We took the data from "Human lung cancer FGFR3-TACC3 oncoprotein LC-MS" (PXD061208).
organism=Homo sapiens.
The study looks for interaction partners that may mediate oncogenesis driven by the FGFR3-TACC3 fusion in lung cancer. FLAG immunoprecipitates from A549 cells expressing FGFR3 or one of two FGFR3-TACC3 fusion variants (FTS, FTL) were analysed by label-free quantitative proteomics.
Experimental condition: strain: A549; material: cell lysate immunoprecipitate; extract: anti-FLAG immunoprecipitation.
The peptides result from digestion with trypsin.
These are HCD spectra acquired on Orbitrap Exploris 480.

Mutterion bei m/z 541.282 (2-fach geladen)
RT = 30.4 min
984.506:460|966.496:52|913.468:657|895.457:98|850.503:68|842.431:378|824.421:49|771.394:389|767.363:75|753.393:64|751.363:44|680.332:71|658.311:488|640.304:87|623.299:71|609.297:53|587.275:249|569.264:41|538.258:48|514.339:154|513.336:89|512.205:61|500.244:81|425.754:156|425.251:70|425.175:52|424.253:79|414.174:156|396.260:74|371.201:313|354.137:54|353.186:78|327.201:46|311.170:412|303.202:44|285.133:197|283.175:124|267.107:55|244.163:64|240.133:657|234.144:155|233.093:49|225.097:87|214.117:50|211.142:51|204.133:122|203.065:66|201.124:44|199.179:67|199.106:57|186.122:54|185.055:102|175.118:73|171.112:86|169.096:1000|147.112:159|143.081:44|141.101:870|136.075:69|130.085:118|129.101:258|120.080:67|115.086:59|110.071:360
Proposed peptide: PAAALASEHSK (very strong, 99%)
Modified residues: none
Explained intensity: 78%
Backbone bonds with an ion: 10 of 10
Protein: E3 ubiquitin-protein ligase RBBP6 (RBBP6, Q7Z6E9)
Position in protein: 438-448
Precursor neutral mass: 1080.549 Da
Peptide ends: one end was not made by the enzyme
Interpreted peaks: 147.112 [y1], 234.144 [y2], 371.201 [y3], 500.244 [y4], 587.275 [y5], 658.311 [y6], 771.394 [y7], 842.431 [y8], 913.468 [y9], 984.506 [y10], 169.096 [b2], 240.133 [b3], 311.170 [b4], 424.253 [b5], 129.101 [y1-H2O], 130.085 [y1-NH3], 569.264 [y5-H2O], 285.133 [y5-H2O^2], 640.304 [y6-H2O], 824.421 [y8-H2O], 895.457 [y9-H2O], 966.496 [y10-H2O], 141.101 [a2], 283.175 [a4], 396.260 [a5], 115.086 [internal AA-CO], 143.081 [internal AA], 214.117 [internal AAA], 225.097 [internal HS], 267.107 [internal EH], 327.201 [internal AAAL], 354.137 [internal SEH], 425.175 [internal ASEH], 110.071 [immonium H]